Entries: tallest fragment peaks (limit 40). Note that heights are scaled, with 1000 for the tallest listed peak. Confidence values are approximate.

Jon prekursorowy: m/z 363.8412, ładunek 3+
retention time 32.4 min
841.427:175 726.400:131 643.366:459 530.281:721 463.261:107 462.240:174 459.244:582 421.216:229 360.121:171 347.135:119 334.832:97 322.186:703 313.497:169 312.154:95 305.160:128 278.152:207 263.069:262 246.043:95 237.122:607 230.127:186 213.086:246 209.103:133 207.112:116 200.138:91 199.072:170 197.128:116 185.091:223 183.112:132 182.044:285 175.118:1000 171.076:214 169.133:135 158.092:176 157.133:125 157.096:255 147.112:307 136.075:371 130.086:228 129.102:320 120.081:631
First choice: SPDM(+15.99)LAHFR [99%]
Matched intensity: 59%
Backbone bonds with an ion: 7 of 8
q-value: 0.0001
Source protein: AP-1 complex subunit gamma-1 (Ap1g1, P22892)
Protein positions: 205-213
Observed mass: 1088.502 Da
Residues whose order the peaks leave open: D3-M4
Fragment ions: 175.118 = y1; 530.281 = y4; 322.186 = y2; 120.081 = immonium F; 459.244 = y3; 643.366 = y5; 263.069 = int. DM(+15.99); 157.096 = a2; 213.086 = int. PD; 185.091 = b2; 230.127 = y3(2+); 158.092 = y1-NH3; 841.427 = y7-CH4SO; 360.121 = int. PDM(+15.99); 209.103 = int. AH; 726.400 = y6-CH4SO; 305.160 = y2-NH3; 334.832 = y8(3+)

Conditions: The sample was sourced from Mus musculus. Sample conditions: material: male germ cells; fraction: fraction 3. The sample was digested using trypsin. Note that the data were acquired on Q Exactive HF with HCD fragmentation.